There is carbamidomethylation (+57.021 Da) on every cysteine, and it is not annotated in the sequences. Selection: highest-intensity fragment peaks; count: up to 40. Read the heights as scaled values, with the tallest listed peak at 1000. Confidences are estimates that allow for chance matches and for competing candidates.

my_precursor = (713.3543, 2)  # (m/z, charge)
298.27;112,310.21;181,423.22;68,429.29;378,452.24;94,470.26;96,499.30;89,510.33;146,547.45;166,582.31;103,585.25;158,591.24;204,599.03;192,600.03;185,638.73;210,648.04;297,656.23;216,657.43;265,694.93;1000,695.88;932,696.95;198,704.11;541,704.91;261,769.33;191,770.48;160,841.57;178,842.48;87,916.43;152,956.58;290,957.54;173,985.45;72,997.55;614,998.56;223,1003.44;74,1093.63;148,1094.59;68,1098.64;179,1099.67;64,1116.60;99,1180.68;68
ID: SGTSHDAIFSIYK
Certainty: very high
Lower-ranked matches: nothing close
Modified residues: none
Elemental formula: C64H96N16O21
Error: +0.3 ppm
Share of listed intensity explained: 44%
Bond coverage: 9 of 12
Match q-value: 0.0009
From protein: Transcription regulatory protein SNF12 (SNF12, P53628)
Residues: 322-334
Observed mass: 1424.694 Da
Peak labels: 704.11 prec-H2O++, 956.58 y8, 657.43 y5, 656.23 b7, 769.33 b8, 310.21 y2, 1098.64 b11-H2O, 841.57 y7, 957.54 y8 M+1, 547.45 y9++, 770.48 y6, 585.25 b6, 916.43 b9, 1093.63 y9, 510.33 y4, 1116.60 b11, 470.26 b5, 452.24 b5-H2O, 842.48 y7 M+1, 1003.44 b10, 985.45 b10-H2O, 1180.68 y10, 423.22 y3, 1094.59 y9 M+1, 1099.67 b11-H2O M+1

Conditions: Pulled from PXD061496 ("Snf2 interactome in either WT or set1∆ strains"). The sample was prepared from Saccharomyces cerevisiae. Sample conditions: material: Snf2-GFP affinity purification; extract: GFP nanobody pull-down, in-gel trypsin digest. The peptides result from digestion with trypsin. Acquisition was done on Orbitrap Fusion. Fragment masses are of low resolution, good to about 0.5 m/z.